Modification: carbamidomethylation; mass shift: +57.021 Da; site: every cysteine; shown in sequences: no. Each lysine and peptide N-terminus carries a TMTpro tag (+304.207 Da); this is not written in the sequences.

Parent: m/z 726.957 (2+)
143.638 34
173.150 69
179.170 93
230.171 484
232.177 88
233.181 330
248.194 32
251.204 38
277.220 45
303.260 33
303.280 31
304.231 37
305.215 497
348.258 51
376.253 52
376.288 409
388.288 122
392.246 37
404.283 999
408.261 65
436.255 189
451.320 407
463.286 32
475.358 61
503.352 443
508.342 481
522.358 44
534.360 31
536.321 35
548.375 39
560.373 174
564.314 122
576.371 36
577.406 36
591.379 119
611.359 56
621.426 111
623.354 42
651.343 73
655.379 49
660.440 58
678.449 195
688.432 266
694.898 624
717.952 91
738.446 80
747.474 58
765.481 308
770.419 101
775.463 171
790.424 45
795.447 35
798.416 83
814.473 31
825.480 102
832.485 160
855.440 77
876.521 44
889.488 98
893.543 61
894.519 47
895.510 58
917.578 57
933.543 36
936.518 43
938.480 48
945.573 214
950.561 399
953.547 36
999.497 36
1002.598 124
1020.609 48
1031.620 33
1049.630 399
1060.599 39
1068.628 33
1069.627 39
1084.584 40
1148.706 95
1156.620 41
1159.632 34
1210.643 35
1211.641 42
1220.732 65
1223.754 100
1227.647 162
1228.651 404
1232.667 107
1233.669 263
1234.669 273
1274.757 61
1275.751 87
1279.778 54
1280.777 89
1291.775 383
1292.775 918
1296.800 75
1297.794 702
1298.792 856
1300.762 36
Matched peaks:
mz,ion
451.320,y(1) +K
508.342,y(2) +G
621.426,y(3) +L
678.449,y(4) +G
765.481,y(5) +S
893.543,y(6) +Q
950.561,y(7) +G
1049.630,y(8) +V
404.283,b(1) +V
503.352,b(2) +V
560.373,b(3) +G
688.432,b(4) +Q
775.463,b(5) +S
832.485,b(6) +G
945.573,b(7) +L
1002.598,b(8) +G
660.440,y(4)-H2O
747.474,y(5)-H2O
933.543,y(7)-NH3
1031.620,y(8)-H2O
814.473,b(6)-H2O
376.288,a(1)
475.358,a(2)
917.578,a(7)
717.952,parent-H2O(2+)
305.215,tag ion
Call: VVGQSGLGK, very strong
Chemical formula: C52[13C]14H115N13[15N]4O18; Bond coverage: 8 of 8; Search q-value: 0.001; Precursor neutral mass: 1451.899 Da; Order not shown by the fragments: none

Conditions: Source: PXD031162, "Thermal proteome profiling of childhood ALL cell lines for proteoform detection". The biological material was derived from Homo sapiens. Conditions of this sample: material: cells; health: childhood B cell precursor acute lymphoblastic leukemia; extract: soluble protein after heat treatment; fraction: 56. The digestion used trypsin. Fragmentation was carried out by HCD, with Q Exactive HF as the instrument.